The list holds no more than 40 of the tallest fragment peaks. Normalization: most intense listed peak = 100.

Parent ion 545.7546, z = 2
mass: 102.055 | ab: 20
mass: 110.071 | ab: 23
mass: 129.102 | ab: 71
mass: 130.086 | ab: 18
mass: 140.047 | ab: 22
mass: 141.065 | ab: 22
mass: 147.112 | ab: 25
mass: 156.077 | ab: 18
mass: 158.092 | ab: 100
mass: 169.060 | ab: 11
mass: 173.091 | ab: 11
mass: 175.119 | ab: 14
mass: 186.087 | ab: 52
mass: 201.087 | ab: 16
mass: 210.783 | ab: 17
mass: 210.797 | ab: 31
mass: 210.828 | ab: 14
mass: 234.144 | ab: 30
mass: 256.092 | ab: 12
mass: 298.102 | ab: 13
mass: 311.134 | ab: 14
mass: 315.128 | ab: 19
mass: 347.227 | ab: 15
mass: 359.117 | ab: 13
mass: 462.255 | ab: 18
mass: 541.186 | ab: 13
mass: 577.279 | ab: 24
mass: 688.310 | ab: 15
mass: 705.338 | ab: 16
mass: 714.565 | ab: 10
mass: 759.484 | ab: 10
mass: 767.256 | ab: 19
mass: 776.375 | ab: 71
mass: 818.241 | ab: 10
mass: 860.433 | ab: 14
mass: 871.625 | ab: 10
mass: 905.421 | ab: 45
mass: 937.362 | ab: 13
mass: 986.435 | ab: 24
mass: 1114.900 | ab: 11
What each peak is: 147.11 (y1+ +K); 234.14 (y2+ +S); 347.23 (y3+ +I); 462.26 (y4+ +D); 577.28 (y5+ +D); 705.34 (y6+ +Q); 776.38 (y7+ +A); 905.42 (y8+ +E); 186.09 (b2+ +NA); 315.13 (b3+ +E); 129.10 (y1-H2O+); 130.09 (y1-NH3+); 688.31 (y6-NH3+); 169.06 (b2-NH3+); 298.10 (b3-NH3+); 158.09 (a2+); 173.09 (internal-AE-CO); 201.09 (internal-AE); 359.12 (internal-QDD); 102.06 (imm E)
What it could be:
1. NAEAQDDISK (firm)
Chemical formula: C43H71N13O20; Backbone bonds with an ion: 8 of 9; Measured neutral mass: 1089.495 Da

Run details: The analysed material came from Actinia fragacea. Conditions of this sample: extract: SDT buffer protein extract, trypsin digest. Proteolysis: trypsin. The mass spectrometer was Q Exactive HF.